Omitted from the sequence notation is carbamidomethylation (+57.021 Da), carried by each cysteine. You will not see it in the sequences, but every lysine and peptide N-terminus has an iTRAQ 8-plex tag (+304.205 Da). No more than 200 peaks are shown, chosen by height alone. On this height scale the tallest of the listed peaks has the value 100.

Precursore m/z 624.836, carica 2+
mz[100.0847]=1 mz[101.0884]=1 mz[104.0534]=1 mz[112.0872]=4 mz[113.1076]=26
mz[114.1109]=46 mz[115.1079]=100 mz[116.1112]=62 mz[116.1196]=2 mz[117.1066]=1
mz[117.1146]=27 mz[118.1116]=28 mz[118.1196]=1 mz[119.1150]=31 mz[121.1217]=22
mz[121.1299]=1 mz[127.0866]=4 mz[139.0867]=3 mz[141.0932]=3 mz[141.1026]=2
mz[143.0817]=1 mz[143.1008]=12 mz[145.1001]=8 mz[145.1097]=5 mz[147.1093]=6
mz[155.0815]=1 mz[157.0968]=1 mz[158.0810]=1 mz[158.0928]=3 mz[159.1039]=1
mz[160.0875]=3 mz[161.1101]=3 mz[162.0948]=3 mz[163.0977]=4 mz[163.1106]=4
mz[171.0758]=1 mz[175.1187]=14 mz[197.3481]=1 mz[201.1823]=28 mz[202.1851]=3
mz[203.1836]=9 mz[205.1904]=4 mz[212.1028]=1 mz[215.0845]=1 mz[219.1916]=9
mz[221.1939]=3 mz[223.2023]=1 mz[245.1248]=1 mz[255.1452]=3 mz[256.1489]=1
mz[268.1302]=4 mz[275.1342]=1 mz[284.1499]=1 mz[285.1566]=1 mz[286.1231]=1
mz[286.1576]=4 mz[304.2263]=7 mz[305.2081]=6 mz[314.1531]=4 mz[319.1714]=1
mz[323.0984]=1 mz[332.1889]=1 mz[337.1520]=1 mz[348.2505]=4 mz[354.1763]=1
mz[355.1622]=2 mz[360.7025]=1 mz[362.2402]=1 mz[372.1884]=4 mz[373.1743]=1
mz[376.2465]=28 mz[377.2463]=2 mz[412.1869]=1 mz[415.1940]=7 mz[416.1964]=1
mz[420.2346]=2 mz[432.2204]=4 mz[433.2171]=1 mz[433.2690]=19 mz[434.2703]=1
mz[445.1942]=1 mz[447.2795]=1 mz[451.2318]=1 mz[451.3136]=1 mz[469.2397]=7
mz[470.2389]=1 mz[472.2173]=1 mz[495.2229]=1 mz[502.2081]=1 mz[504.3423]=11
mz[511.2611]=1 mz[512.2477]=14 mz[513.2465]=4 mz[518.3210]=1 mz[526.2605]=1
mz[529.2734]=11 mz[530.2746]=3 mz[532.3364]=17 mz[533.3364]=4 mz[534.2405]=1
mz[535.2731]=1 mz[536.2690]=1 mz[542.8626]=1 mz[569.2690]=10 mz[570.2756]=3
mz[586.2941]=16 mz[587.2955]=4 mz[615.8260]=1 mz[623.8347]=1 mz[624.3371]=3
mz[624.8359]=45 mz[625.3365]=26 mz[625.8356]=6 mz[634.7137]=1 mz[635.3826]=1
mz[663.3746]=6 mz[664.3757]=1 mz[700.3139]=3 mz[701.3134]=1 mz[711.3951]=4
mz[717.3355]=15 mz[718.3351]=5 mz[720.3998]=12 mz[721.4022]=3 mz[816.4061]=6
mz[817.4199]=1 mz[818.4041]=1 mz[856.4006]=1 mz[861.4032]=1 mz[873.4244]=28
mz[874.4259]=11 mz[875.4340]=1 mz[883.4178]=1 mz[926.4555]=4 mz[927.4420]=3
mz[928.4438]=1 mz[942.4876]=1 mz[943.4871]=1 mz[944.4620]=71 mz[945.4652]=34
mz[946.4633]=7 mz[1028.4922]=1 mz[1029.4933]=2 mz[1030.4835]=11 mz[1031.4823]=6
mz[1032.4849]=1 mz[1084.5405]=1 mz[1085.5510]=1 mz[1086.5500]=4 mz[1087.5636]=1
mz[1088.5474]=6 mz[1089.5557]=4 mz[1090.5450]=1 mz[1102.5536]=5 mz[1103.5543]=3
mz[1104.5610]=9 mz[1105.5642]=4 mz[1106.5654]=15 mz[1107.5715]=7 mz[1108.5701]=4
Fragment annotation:
175.12,y1 +R
319.17,y3 +GS
432.22,y4 +P[+15.9949]
529.27,y5 +P
586.29,y6 +G
717.34,y7 +M
816.41,y8 +V
873.42,y9 +G
376.25,b1 +A
433.27,b2 +G
532.34,b3 +V
663.37,b4 +M
720.40,b5 +G
158.09,y1-NH3
245.12,y2-NH3
415.19,y4-NH3
511.26,y5-H2O
512.25,y5-NH3
569.27,y6-NH3
700.31,y7-NH3
856.40,y9-NH3
348.25,a1
504.34,a3
635.38,a4
615.83,p-H2O++
624.84,p++
127.09,internal-GP-CO
143.08,internal-P[+15.9949]G-CO
155.08,internal-GP
157.10,internal-GV
171.08,internal-P[+15.9949]G
268.13,internal-GPP[+15.9949]
286.12,internal-MGP
355.16,internal-PP[+15.9949]GS
104.05,imm M
112.09,imm R-NH3
113.11,tag reporter
114.11,tag reporter
115.11,tag reporter
116.11,tag reporter
116.12,tag reporter
117.11,tag reporter
117.11,tag reporter
118.11,tag reporter
118.12,tag reporter
119.12,tag reporter
121.12,tag reporter
377.25,b1 iso1
416.20,y4-NH3 iso1
434.27,b2 iso1
513.25,y5-NH3 iso1
530.27,y5 iso1
533.34,b3 iso1
570.28,y6-NH3 iso1
587.30,y6 iso1
625.34,p++ iso1
625.84,p++ iso2
664.38,b4 iso1
701.31,y7-NH3 iso1
718.34,y7 iso1
721.40,b5 iso1
874.43,y9 iso1
875.43,y9 iso2
ID: AGVMGPP[+15.9949]GSR [0.95]
Chemical formula: C45[13C]7H89N16[15N]O16S
Calculated mass: 1247.6599 Da
Intensity explained: 64%
Bond coverage: 8 of 9
From protein: Collagen alpha-2(I) chain (COL1A2, P08123)
Location: 414-423
Organism: Homo sapiens
Residues the ladder does not order: G8-S9

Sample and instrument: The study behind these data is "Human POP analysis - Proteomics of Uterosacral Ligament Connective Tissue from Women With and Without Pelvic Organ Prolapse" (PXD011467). Taxon: Homo sapiens. Digestion enzyme: trypsin. Spectra from Q Exactive.